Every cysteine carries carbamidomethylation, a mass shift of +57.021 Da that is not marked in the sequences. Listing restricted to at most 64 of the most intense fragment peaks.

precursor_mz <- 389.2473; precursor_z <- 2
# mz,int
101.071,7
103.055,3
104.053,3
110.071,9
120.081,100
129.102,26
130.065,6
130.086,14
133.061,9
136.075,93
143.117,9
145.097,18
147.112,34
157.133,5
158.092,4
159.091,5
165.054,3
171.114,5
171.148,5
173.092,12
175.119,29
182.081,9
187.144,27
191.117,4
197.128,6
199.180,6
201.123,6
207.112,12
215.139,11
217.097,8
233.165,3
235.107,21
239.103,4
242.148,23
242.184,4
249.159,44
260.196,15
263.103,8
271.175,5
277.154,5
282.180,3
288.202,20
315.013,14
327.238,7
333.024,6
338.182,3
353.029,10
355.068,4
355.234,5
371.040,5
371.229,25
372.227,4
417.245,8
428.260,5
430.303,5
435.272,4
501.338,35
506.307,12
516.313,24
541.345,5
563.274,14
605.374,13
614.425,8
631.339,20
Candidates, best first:
1. YIAGLIK 95%
Elemental formula: C38H64N8O9; Monoisotopic mass: 776.4796 Da; Share of listed intensity explained: 35%; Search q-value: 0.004; Neutral mass: 776.480 Da
Peak assignments: y1-H2O (129.102), y1-NH3 (130.086), imm Y (136.075), y1 (147.112), int(IAG) (242.148), y2-H2O (242.184), a2 (249.159), y2 (260.196), b2 (277.154), int(IAGL) (355.234), y4 (430.303), y5 (501.338), y6 (614.425)

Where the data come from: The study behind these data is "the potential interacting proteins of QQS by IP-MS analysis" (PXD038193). Taxonomy: Arabidopsis thaliana. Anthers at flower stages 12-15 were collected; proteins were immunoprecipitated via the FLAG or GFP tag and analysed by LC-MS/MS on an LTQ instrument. Proteins were cut into peptides with trypsin. For these measurements the instrument was LTQ and fragmentation was done by HCD.